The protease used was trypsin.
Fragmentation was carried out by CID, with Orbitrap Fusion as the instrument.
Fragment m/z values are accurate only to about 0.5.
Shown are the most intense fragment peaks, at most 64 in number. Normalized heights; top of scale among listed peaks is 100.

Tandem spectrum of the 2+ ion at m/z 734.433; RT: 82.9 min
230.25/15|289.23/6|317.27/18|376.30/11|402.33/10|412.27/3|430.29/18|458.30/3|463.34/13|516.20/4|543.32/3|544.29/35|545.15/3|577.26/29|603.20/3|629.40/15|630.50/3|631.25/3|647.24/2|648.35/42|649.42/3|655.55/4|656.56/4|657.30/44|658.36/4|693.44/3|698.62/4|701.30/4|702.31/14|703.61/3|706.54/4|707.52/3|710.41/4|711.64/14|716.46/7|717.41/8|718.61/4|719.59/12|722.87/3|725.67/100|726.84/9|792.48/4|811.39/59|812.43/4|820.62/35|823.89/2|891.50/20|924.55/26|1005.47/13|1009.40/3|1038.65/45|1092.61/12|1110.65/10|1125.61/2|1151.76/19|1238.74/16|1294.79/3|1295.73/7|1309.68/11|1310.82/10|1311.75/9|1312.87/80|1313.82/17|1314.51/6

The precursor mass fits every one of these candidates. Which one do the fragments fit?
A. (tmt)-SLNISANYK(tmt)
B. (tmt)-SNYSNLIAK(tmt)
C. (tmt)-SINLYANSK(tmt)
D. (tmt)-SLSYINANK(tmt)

C; (tmt)-SINLYANSK(tmt). b and y ions with a match: 10 for A, 4 for B, 16 for C and 6 for D.

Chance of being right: 99%
Marked peaks: precursor-H2O(2+) (725.67); y(5) (811.39); y(7) (1038.65); b(4) (657.30); y(4) (648.35); b(5) (820.62); b(3) (544.29); y(3) (577.26); y(6) (924.55); b(6) (891.50); y(8) (1151.76); b(2) (430.29); b(1) (317.27); a(4) (629.40); b(7) (1005.47); y(2) (463.34); b(8) (1092.61); y(1) (376.30); a(2) (402.33); a(1) (289.23); a(5) (792.48); a(3) (516.20); y(5) 13C (812.43); b(4) 13C (658.36); b(3) 13C (545.15); b(2)-H2O (412.27); y(4)-NH3 (631.25); y(4) 13C (649.42)